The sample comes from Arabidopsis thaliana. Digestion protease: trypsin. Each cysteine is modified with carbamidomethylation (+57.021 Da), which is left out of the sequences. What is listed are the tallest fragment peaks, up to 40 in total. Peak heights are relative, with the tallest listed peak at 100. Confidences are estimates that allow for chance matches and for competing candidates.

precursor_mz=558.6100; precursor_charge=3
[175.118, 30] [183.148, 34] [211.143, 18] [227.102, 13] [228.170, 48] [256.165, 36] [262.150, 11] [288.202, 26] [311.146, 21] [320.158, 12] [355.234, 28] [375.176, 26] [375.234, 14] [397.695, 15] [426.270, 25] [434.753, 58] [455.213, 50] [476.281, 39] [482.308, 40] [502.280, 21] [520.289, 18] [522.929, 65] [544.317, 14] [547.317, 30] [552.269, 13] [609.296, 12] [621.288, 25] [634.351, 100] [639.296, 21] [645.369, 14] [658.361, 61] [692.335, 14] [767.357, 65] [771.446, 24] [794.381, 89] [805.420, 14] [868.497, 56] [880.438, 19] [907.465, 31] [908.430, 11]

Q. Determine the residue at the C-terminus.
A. Arginine [R].

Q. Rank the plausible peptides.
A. PLEDPSQLCSATLSR
Chance of being right: 99%

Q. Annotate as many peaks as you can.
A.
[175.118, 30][y1] [183.148, 34][a2] [211.143, 18][b2] [227.102, 13][?] [228.170, 48][?] [256.165, 36][?] [262.150, 11][y2] [288.202, 26][?] [311.146, 21][?] [320.158, 12][?] [355.234, 28][?] [375.176, 26][?] [375.234, 14][y3] [397.695, 15][y7^2] [426.270, 25][?] [434.753, 58][?] [455.213, 50][b4] [476.281, 39][y4] [482.308, 40][?] [502.280, 21][?] [520.289, 18][?] [522.929, 65][?] [544.317, 14][?] [547.317, 30][y5] [552.269, 13][b5] [609.296, 12][?] [621.288, 25][b6-H2O] [634.351, 100][y6] [639.296, 21][b6] [645.369, 14][?] [658.361, 61][?] [692.335, 14][?] [767.357, 65][b7] [771.446, 24][?] [794.381, 89][y7] [805.420, 14][?] [868.497, 56][?] [880.438, 19][b8] [907.465, 31][y8] [908.430, 11][?]

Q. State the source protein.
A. Transducin/WD40 repeat-like superfamily protein (TWD40-1, F4J0P2), residues 1551 to 1565 (not unique: other genes encoding it, 6).

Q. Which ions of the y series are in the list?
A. y1, y2, y3, y4, y5, y6, y7 and y8.

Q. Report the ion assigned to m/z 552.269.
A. m/z 552.269 is assigned as b5, that is, the first 5 residues (PLEDP), charge 1+.

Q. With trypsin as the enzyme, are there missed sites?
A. Missed cleavages: none.